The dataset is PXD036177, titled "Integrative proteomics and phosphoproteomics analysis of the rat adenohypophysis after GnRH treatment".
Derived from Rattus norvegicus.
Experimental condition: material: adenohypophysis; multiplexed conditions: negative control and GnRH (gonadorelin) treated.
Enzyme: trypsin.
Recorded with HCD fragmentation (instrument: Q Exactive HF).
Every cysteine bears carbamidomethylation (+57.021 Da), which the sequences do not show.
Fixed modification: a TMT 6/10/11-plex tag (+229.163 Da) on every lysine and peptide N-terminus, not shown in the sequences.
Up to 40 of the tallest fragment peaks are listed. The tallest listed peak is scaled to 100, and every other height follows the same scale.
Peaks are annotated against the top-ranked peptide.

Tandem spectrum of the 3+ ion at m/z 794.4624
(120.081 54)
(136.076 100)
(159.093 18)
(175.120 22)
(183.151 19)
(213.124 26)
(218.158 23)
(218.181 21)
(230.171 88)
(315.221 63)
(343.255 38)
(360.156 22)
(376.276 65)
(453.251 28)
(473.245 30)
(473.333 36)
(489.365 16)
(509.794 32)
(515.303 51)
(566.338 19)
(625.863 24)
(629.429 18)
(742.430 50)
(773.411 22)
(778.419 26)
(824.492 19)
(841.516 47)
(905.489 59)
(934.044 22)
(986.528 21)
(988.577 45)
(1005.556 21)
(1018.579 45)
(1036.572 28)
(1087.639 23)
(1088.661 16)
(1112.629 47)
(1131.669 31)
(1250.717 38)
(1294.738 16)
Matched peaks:
376.276,y1+ +K
473.333,y2+ +P
629.429,y3+ +R
315.221,y3++
841.516,y5+ +PD
988.577,y6+ +F
1087.639,y7+ +V
1250.717,y8+ +Y
625.863,y8++
934.044,y13++
343.255,b1+ +L
515.303,b3+ +GD
742.430,b5+ +LN
905.489,b6+ +Y
1018.579,b7+ +L
1131.669,b8+ +I
1294.738,b9+ +Y
824.492,y5-NH3+
360.156,internal FPD
120.081,immonium F
136.076,immonium Y
230.171,intact tag
Candidate sequences: {"LGDLNYLIYVFPDRPK": 0.99}
Bonds covered: 12 of 15; Precursor neutral mass: 2380.365 Da